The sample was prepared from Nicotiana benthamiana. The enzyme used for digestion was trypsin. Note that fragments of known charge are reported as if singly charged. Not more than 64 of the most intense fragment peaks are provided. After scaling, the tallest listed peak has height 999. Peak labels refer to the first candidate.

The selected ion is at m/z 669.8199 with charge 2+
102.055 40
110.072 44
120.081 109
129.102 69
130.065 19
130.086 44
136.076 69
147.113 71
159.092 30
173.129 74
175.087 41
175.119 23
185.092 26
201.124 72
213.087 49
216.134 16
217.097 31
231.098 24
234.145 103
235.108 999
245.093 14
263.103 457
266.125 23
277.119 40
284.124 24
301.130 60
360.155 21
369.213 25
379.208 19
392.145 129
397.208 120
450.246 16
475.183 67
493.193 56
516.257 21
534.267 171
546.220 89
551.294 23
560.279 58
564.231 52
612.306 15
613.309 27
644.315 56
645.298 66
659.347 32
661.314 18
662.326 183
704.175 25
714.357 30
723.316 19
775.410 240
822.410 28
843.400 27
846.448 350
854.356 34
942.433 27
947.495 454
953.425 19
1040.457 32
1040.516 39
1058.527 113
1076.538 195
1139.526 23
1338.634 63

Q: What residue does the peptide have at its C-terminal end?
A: Lysine, symbol K.

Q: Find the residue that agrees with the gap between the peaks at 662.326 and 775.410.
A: For a gap of 113.084, the match is leucine or isoleucine (L/I), with residue mass 113.084.

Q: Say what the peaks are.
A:
* 147.113 = y(1)
* 234.145 = y(2)
* 397.208 = y(3)
* 534.267 = y(4)
* 662.326 = y(5)
* 775.410 = y(6)
* 846.448 = y(7)
* 947.495 = y(8)
* 1076.538 = y(9)
* 612.306 = y(10)++
* 263.103 = b(2)
* 392.145 = b(3)
* 493.193 = b(4)
* 564.231 = b(5)
* 942.433 = b(8)
* 129.102 = y(1)-H2O
* 130.086 = y(1)-NH3
* 216.134 = y(2)-H2O
* 516.257 = y(4)-H2O
* 644.315 = y(5)-H2O
* 645.298 = y(5)-NH3
* 1058.527 = y(9)-H2O
* 245.093 = b(2)-H2O
* 475.183 = b(4)-H2O
* 546.220 = b(5)-H2O
* 235.108 = a(2)
* 1338.634 = prec
* 213.087 = internal-ET-H2O
* 231.098 = internal-ET
* 266.125 = internal-QH
* 277.119 = internal-FE
* 301.130 = internal-HY
* 379.208 = internal-IQH
* 450.246 = internal-AIQH
* 102.055 = immonium E
* 110.072 = immonium H
* 120.081 = immonium F
* 136.076 = immonium Y

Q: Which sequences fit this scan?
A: DFETAIQHYSK
Estimated probability: 99%
Lower-ranked matches: none close

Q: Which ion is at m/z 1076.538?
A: The ion y(9) gives the peak at m/z 1076.538; it corresponds to the last 9 residues (ETAIQHYSK), charge 1+.

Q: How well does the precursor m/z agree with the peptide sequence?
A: Error 0.0 ppm vs. calculated m/z 669.8199.

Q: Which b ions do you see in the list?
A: b2, b3, b4, b5 and b8.

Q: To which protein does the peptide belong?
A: Hsp70-Hsp90 organizing protein 3-like (LOC104215282, A0A1U7VEK0, Nicotiana sylvestris), residues 272 to 282 (not unique: other genes encoding it, 5).